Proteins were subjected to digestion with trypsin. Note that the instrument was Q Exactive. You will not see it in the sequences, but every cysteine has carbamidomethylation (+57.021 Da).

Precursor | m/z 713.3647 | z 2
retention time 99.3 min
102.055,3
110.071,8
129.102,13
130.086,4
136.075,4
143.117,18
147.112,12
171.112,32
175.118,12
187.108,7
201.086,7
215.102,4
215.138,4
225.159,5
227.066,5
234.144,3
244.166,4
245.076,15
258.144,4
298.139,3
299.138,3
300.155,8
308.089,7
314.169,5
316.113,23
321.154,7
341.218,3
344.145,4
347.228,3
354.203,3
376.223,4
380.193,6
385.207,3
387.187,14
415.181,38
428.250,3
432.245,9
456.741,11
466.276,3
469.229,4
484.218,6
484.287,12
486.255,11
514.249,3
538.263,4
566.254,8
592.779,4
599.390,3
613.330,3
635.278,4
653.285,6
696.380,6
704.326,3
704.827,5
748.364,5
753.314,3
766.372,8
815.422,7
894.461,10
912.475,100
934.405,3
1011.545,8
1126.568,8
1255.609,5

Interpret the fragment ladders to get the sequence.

The precursor m/z of 713.3647 at charge 2+ translates to a neutral mass of 1424.715 Da.

The y-ion series, read from the C-terminus, with a start of 19.018 (water plus a proton):
y1 147.112: +128.094 = K
y3 347.228: +200.116 = a gap that may be L/I + S, or T + V (this step gives no order)
y4 484.287: +137.059 = H
y5 613.330: +129.043 = E
y7 815.422: +202.092 = a gap that may be A + M, or T + T (this step gives no order)
y8 912.475: +97.053 = P
y9 1011.545: +99.070 = V
y10 1126.568: +115.023 = D
y11 1255.609: +129.041 = E
How far from the last y ion to MH+? 170.11 = a gap that may be A + V, or G + L/I (this step gives no order)

b ions in order from the N-terminus, measured from a proton (1.007):
b2 171.112: +170.105 = a gap that may be A + V, or G + L/I (this step gives no order)
b3 300.155: +129.043 = E
b4 415.181: +115.026 = D
b5 514.249: +99.068 = V

Partial sequence: <gap 170.105>EDVP<gap 202.092>EH<gap 200.116>K.

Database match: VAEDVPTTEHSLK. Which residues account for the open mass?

170.105: VA, 170.106 by calculation
202.092: TT, 202.095 by calculation
200.116: SL, 200.116 by calculation
Calculated mass 1424.715 Da; observed 1424.715 Da.

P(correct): 99%
Fragment ions:
102.055: immonium E
110.071: immonium H
129.102: y1-H2O+
130.086: y1-NH3+
143.117: a2+
147.112: y1+
171.112: b2+
187.108: internal-DV-CO
201.086: internal-AE
215.102: internal-DV
227.066: internal-ED-H2O
245.076: internal-ED
300.155: b3+
316.113: internal-AED
344.145: internal-EDV
347.228: y3+
387.187: a4+
415.181: b4+
456.741: y8++
466.276: y4-H2O+
484.287: y4+
486.255: a5+
514.249: b5+
566.254: internal-PTTEH
613.330: y5+
653.285: internal-PTTEHS
815.422: y7+
894.461: y8-H2O+
912.475: y8+
1011.545: y9+
1126.568: y10+
1255.609: y11+